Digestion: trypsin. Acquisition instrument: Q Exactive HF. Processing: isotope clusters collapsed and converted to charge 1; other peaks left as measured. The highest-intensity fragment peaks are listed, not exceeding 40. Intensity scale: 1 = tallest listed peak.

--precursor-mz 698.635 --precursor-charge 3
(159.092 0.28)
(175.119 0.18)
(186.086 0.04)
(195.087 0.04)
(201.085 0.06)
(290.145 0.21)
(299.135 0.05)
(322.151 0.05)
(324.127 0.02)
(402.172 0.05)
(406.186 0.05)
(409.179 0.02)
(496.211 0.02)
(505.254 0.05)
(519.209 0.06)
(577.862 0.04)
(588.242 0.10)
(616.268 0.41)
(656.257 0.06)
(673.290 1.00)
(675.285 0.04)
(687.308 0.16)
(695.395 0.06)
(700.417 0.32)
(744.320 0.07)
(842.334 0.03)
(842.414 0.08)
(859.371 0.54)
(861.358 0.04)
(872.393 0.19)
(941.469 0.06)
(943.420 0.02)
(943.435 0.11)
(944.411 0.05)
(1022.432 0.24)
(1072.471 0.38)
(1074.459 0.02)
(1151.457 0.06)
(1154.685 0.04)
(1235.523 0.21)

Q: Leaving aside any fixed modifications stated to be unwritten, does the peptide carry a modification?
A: No modifications to list.

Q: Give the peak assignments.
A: y1 +R at 175.119 | y2 +D at 290.145 | y4 +ND at 519.209 | y5 +P at 616.268 | y6 +G at 673.290 | y7 +W at 859.371 | y8 +Y at 1022.432 | y9 +E at 1151.457 | b3 +TYH at 402.172 | b5 +GE at 588.242 | b6 +V at 687.308 | b7 +G at 744.320 | b8 +Q at 872.393 | b9 +A at 943.420 | b10 +E at 1072.471 | b11 +Y at 1235.523 | y6-NH3 at 656.257 | y7-NH3 at 842.334 | internal GQ at 186.086 | internal HG at 195.087 | internal AE at 201.085 | Imm-W at 159.092

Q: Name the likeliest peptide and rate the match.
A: TYHGEVGQAEYWGPNDDR, very high

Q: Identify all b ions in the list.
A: b3, b5, b6, b7, b8, b9, b10 and b11.

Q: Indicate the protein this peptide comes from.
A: K Homology domain-containing protein (VDGE_01251, A0A444RRB3), residues 95 to 112 (not unique: other genes encoding it, 1).

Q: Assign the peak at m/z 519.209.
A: That's y4 at m/z 519.209, in other words the last 4 residues (NDDR), charge 1+.

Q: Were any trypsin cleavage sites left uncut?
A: Count: 0.